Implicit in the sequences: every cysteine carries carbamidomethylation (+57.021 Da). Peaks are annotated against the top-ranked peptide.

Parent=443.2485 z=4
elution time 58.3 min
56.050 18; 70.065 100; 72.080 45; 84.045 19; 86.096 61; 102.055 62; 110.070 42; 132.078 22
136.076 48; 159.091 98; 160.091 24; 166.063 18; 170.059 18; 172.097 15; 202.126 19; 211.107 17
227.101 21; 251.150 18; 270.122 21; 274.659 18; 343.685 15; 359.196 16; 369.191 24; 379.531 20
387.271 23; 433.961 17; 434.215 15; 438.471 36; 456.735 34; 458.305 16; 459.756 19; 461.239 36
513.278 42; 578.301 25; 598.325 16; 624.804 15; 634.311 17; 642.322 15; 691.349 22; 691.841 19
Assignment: no peptide assigned
Observed mass: 1768.965 Da

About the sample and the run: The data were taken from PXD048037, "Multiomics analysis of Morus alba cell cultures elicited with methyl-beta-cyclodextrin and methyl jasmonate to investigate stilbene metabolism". Source species: Morus alba. Sample conditions: material: suspension culture cells; extract: total protein, phenol extraction, tryptic digest. Digestion protease: trypsin. The instrument in this experiment was 6550 iFunnel Q-TOF LC/MS; ions were fragmented by CID.